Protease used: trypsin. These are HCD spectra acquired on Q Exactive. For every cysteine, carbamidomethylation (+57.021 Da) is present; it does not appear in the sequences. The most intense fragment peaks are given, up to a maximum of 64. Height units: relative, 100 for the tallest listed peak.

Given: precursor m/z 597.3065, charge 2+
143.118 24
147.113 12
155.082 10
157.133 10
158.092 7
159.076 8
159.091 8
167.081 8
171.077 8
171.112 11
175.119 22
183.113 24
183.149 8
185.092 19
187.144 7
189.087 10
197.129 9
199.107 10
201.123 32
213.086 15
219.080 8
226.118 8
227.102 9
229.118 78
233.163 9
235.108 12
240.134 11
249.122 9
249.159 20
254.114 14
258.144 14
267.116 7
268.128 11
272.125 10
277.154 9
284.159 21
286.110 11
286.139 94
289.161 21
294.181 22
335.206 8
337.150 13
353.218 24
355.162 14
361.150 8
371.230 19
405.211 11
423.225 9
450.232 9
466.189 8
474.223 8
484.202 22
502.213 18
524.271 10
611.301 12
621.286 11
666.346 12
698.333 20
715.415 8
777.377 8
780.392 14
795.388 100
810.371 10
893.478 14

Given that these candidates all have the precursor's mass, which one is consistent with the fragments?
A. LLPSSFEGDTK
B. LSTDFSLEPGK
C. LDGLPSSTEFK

Best fit: C
The b and y ions that match come to 1 for A, 2 for B and 9 for C.

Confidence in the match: 99%
Peak labels: 147.113 -> y1 +K, 294.181 -> y2 +F, 423.225 -> y3 +E, 524.271 -> y4 +T, 611.301 -> y5 +S, 698.333 -> y6 +S, 795.388 -> y7 +P, 229.118 -> b2 +LD, 286.139 -> b3 +G, 277.154 -> y2-NH3, 405.211 -> y3-H2O, 777.377 -> y7-H2O, 268.128 -> b3-H2O, 201.123 -> a2, 258.144 -> a3, 143.118 -> internal GL-CO, 167.081 -> internal PS-H2O, 171.077 -> internal ST-H2O, 171.112 -> internal GL, 185.092 -> internal PS, 189.087 -> internal ST, 254.114 -> internal PSS-H2O, 272.125 -> internal PSS, 502.213 -> internal PSSTE